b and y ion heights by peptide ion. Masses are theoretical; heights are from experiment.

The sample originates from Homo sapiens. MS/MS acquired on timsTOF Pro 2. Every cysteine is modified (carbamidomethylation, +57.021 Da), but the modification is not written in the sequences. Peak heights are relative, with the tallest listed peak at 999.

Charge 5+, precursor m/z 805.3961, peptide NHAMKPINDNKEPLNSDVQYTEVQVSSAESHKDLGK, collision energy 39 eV
252.109	999	b(2)
317.218	330	y(3)
454.187	584	b(4)
457.241	490	y(8)(2+)
511.248	424	b(9)(2+)
560.340	528	y(5)
568.269	226	b(10)(2+)
579.791	330	y(11)(2+)
582.282	254	b(5)
629.325	217	y(12)(2+)
693.355	490	y(13)(2+)
696.838	254	b(12)(2+)
742.889	452	y(14)(2+)
784.431	104	y(7)
792.419	368	b(7)
807.410	434	y(15)(2+)
857.934	726	y(16)(2+)
913.474	292	y(8)
939.466	217	y(17)(2+)
959.957	386	b(17)(2+)
984.511	273	y(9)
1009.492	311	b(18)(2+)
1021.488	575	b(9)
1071.543	104	y(10)
1073.521	452	b(19)(2+)
1110.543	236	y(20)(2+)
1158.575	207	y(11)
1211.080	763	y(22)(2+)
1257.643	386	y(12)
1385.702	104	y(13)
1476.711	377	b(26)(2+)
1613.813	207	y(15)

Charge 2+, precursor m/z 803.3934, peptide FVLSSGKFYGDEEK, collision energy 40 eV
247.144	520	b(2)
276.155	114	y(2)
360.228	677	b(3)
405.198	354	y(3)
577.246	510	y(5)
591.314	541	b(6)
719.409	895	b(7)
740.310	999	y(6)
866.477	239	b(8)
887.378	104	y(7)
1015.473	219	y(8)
1072.495	614	y(9)
1159.527	395	y(10)
1201.589	114	b(11)
1246.559	531	y(11)
1330.631	375	b(12)
1359.643	572	y(12)

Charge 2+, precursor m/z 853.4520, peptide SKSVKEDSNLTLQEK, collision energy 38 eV
303.166	964	b(3)
517.298	344	y(4)
530.330	999	b(5)
659.372	896	b(6)
774.399	344	b(7)
845.473	344	y(7)
1176.574	723	y(10)
1490.770	344	y(13)

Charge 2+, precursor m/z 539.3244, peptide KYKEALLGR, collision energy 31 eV
292.166	237	b(2)
345.224	84	y(3)
420.261	131	b(3)
458.309	34	y(4)
529.346	880	y(5)
549.303	169	b(4)
620.340	140	b(5)
658.388	999	y(6)
733.424	34	b(6)
786.483	824	y(7)
846.508	156	b(7)
903.530	206	b(8)
949.547	378	y(8)

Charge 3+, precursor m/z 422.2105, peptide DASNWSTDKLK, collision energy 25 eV
388.292	565	y(3)
503.319	999	y(4)
604.366	178	y(5)
691.398	178	y(6)
877.478	318	y(7)

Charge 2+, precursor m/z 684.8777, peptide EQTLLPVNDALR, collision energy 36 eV
359.156	348	b(3)
359.240	575	y(3)
472.240	999	b(4)
781.445	151	b(7)
897.515	984	y(8)
1010.599	772	y(9)

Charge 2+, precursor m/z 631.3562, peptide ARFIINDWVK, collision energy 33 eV
375.214	999	b(3)
432.261	550	y(3)
488.298	984	b(4)
547.287	507	y(4)
601.382	449	b(5)
715.425	782	b(6)
830.452	405	b(7)
1016.531	159	b(8)
1115.600	333	b(9)

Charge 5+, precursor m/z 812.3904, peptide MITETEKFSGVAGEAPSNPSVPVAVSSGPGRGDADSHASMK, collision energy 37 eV
245.132	439	b(2)
330.660	395	y(6)(2+)
346.180	604	b(3)
423.692	714	y(8)(2+)
475.222	680	b(4)
534.258	549	b(9)(2+)
647.821	648	b(12)(2+)
660.313	779	y(6)
664.804	285	y(13)(2+)
676.332	999	b(13)(2+)
693.315	307	y(14)(2+)
736.831	241	y(15)(2+)
740.853	461	b(14)(2+)
776.372	626	b(15)(2+)
780.347	329	y(16)(2+)
824.898	801	b(16)(2+)
829.881	999	y(17)(2+)
846.377	472	y(8)
865.400	252	y(18)(2+)
914.934	241	y(19)(2+)
925.435	143	b(18)(2+)
963.460	285	y(20)(2+)
980.476	274	b(8)
1056.511	132	y(22)(2+)
1105.037	220	y(23)(2+)
1254.101	285	y(26)(2+)
1293.641	494	b(26)(2+)
1294.635	165	b(12)
1382.651	461	y(29)(2+)
1480.699	395	b(14)
1559.687	132	y(16)

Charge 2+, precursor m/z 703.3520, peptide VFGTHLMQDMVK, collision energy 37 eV
246.181	416	y(2)
377.222	297	y(3)
492.249	500	y(4)
542.272	476	b(5)
620.307	380	y(5)
655.356	999	b(6)
751.348	440	y(6)
786.397	428	b(7)
864.432	559	y(7)
1029.482	119	b(9)
1159.560	333	y(10)
1160.523	535	b(10)